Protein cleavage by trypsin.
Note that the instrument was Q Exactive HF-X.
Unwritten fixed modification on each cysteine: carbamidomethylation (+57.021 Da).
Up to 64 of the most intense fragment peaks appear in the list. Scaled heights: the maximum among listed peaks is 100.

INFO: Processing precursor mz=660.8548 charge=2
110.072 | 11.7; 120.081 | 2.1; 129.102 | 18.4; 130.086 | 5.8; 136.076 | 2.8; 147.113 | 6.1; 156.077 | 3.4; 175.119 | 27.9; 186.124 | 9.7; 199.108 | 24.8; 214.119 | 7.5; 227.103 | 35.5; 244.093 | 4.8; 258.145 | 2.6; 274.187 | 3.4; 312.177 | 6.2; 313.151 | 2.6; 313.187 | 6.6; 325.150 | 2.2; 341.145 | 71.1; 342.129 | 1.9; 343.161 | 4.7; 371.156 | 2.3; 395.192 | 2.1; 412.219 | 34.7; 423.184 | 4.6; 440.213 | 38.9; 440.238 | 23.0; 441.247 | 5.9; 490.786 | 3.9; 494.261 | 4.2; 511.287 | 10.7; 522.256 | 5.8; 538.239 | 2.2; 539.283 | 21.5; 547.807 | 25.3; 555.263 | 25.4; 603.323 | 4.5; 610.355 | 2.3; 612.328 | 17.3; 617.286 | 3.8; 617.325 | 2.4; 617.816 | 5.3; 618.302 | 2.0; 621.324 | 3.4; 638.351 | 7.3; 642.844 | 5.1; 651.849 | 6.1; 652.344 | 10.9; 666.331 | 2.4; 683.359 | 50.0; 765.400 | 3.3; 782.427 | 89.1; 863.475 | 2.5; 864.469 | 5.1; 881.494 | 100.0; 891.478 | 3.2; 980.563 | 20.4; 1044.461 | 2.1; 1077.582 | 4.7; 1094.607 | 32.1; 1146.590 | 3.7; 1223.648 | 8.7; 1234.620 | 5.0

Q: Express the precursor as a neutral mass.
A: (m/z − 1.00728) × 2 = 1319.695 Da.

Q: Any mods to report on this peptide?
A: None to report.

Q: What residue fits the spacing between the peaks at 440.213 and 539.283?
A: The two peaks differ by 99.070; this matches valine (V), residue mass 99.068.

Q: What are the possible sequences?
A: PENVVVKDQHR, probability 99%

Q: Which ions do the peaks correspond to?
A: y7 (881.494) | y6 (782.427) | b3 (341.145) | y5 (683.359) | b4 (440.213) | b2 (227.103) | a4 (412.219) | y9 (1094.607) | y1 (175.119) | y4 (555.263) | y9²⁺ (547.807) | a2 (199.108) | y3 (440.238) | b5 (539.283) | y8 (980.563) | y10²⁺ (612.328) | imm. H (110.072) | precursor-NH3²⁺ (652.344) | a5 (511.287) | int(NV-CO) (186.124) | y10 (1223.648) | int(NV) (214.119) | b6 (638.351) | int(NVV) (313.187) | y2 (312.177) | precursor-H2O²⁺ (651.849) | b5-NH3 (522.256) | y7-NH3 (864.469) | int(EN) (244.093) | int(ENV) (343.161) | y9-NH3 (1077.582) | b4-NH3 (423.184) | y10-H2O²⁺ (603.323) | y8²⁺ (490.786) | b10 (1146.590) | b6-NH3 (621.324) | y6-NH3 (765.400) | a3 (313.151) | y5-NH3 (666.331) | a6 (610.355) | y4-NH3 (538.239) | int(ENV-H2O) (325.150)